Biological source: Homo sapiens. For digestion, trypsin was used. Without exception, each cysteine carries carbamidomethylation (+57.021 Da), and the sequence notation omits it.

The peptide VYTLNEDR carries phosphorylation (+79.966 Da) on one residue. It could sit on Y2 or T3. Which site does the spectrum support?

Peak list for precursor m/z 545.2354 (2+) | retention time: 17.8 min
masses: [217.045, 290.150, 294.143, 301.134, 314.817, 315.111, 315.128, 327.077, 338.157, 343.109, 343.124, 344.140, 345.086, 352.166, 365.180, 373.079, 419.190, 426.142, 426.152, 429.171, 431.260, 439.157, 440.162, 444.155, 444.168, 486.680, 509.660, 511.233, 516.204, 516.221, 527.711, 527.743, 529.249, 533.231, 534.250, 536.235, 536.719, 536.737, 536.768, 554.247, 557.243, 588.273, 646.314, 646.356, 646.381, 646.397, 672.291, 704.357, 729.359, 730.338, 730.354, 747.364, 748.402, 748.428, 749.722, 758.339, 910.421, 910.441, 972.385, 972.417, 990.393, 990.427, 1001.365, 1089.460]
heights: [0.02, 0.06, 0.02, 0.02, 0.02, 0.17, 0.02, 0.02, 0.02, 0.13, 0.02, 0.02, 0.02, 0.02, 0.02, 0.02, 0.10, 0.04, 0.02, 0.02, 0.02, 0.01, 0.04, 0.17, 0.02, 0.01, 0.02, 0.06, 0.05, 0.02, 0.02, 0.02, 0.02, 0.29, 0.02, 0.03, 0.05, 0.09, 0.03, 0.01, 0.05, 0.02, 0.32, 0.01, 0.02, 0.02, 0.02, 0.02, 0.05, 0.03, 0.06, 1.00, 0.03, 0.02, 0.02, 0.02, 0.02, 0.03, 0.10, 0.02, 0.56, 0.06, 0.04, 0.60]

Placement on Y2 fits b2 at 343.109 and y6 at 747.364; placement on T3 does not. Localized to Y2: VY(+79.97)TLNEDR.

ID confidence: 99%
Fragment annotation: 290.150 y2 | 419.190 y3 | 533.231 y4 | 646.314 y5 | 747.364 y6 | 990.393 y7 | 343.109 b2 | 444.155 b3 | 557.243 b4 | 516.204 y4-17 | 729.359 y6-18 | 730.338 y6-17 | 365.180 y6-18^2 | 972.385 y7-18 | 426.142 b3-18 | 315.111 a2 | 536.235 precursor-18^2 | 536.719 precursor-17^2 | 1089.460 precursor | 327.077 int(Y(+79.97)T-18) | 345.086 int(Y(+79.97)T)